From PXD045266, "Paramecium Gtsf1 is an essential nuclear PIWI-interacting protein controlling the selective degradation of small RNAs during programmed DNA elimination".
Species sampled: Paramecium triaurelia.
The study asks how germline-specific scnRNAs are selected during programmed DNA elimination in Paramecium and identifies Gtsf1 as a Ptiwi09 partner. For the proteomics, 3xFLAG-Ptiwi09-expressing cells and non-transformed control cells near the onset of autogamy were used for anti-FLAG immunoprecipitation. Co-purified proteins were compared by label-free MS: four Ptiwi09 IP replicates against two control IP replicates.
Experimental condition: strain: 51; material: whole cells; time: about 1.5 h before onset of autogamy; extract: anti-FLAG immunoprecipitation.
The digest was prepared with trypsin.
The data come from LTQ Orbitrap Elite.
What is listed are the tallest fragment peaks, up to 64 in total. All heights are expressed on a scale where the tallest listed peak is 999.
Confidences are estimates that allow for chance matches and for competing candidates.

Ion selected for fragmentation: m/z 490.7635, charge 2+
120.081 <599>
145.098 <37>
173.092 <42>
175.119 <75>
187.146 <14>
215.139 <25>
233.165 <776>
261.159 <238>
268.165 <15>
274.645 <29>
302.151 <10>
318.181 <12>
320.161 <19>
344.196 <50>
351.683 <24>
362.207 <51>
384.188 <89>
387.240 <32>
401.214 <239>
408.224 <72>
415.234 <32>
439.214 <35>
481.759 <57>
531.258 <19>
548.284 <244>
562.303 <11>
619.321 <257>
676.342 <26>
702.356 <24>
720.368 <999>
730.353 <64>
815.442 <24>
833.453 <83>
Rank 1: FLTAFPER 0.99
Matched intensity: 96% | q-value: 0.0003
Peak identities: imm(F) at 120.08 | internal TA-CO at 145.10 | internal TA at 173.09 | y1 at 175.12 | internal LT-CO at 187.15 | internal LT at 215.14 | a2 at 233.17 | b2 at 261.16 | y4++ at 274.65 | internal TAF-H2O at 302.15 | internal TAF at 320.16 | b3-H2O at 344.20 | y6-H2O++ at 351.68 | b3 at 362.21 | y3-NH3 at 384.19 | y3 at 401.21 | y7-H2O++ at 408.22 | b4-H2O at 415.23 | prec-H2O++ at 481.76 | y4-NH3 at 531.26 | y4 at 548.28 | b5-H2O at 562.30 | y5 at 619.32 | y6-H2O at 702.36 | y6 at 720.37 | y7-H2O at 815.44 | y7 at 833.45